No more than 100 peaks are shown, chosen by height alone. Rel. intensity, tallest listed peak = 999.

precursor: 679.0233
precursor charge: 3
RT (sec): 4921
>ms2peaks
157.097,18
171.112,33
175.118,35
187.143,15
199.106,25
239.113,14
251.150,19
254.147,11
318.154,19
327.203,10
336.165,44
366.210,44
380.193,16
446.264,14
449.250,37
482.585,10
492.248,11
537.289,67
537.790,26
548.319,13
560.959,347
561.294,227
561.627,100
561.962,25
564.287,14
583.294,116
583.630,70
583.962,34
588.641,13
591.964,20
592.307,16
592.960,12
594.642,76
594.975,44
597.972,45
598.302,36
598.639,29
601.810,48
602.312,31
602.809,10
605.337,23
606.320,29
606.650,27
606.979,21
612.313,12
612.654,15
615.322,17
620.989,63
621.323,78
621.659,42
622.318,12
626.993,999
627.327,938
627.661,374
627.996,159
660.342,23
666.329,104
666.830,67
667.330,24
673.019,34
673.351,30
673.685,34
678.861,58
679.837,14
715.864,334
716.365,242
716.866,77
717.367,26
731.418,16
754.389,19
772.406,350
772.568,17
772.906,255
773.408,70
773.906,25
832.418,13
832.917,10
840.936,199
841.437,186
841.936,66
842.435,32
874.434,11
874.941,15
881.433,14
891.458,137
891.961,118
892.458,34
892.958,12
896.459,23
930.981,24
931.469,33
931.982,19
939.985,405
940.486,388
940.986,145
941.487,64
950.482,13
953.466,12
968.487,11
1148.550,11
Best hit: GVPTHLVEELNDRETAVR (firm)
PTMs: none; Molecular formula: C86H143N27O30; Theoretical neutral mass: 2034.0494 Da; Mass error: -0.7 ppm; Intensity explained: 80%; Cleavages seen: 12 of 17; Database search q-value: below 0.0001; Source protein: Phosphoribosylaminoimidazole-succinocarboxamide synthase (purC, A0ABV1DBD9); Organism: Enterocloster hominis; Precursor neutral mass: 2034.048 Da
Annotated peaks:
175.118 → y1
446.264 → y4
731.418 → y6
366.210 → y6^2+
537.289 → y9^2+
601.810 → y10^2+
666.329 → y11^2+
715.864 → y12^2+
772.406 → y13^2+
840.936 → y14^2+
891.458 → y15^2+
594.642 → y15^3+
939.985 → y16^2+
626.993 → y16^3+
157.097 → b2
254.147 → b3
492.248 → b5
605.337 → b6
881.433 → b16^2+
930.981 → b17^2+
832.418 → y14-NH3^2+
931.469 → y16-NH3^2+
673.019 → prec-H2O^3+
171.112 → internal AV
199.106 → internal PT
239.113 → internal TH
251.150 → internal HL
318.154 → internal PTH-H2O
336.165 → internal PTH
449.250 → internal PTHL
548.319 → internal PTHLV
537.790 → y9^2+ isotope
594.975 → y15^3+ isotope
602.312 → y10^2+ isotope
602.809 → y10^2+ 2nd isotope
627.327 → y16^3+ isotope
627.661 → y16^3+ 2nd isotope
627.996 → y16^3+ 3rd isotope
666.830 → y11^2+ isotope
667.330 → y11^2+ 2nd isotope
673.351 → prec-H2O^3+ isotope
673.685 → prec-H2O^3+ 2nd isotope
716.365 → y12^2+ isotope
716.866 → y12^2+ 2nd isotope
717.367 → y12^2+ 3rd isotope
772.906 → y13^2+ isotope
773.408 → y13^2+ 2nd isotope
773.906 → y13^2+ 3rd isotope
832.917 → y14-NH3^2+ isotope
841.437 → y14^2+ isotope
841.936 → y14^2+ 2nd isotope
842.435 → y14^2+ 3rd isotope
891.961 → y15^2+ isotope
892.458 → y15^2+ 2nd isotope
892.958 → y15^2+ 3rd isotope
940.486 → y16^2+ isotope
940.986 → y16^2+ 2nd isotope
941.487 → y16^2+ 3rd isotope

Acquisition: Protease for the digest: trypsin. Tandem mass spectra were obtained on Orbitrap Fusion.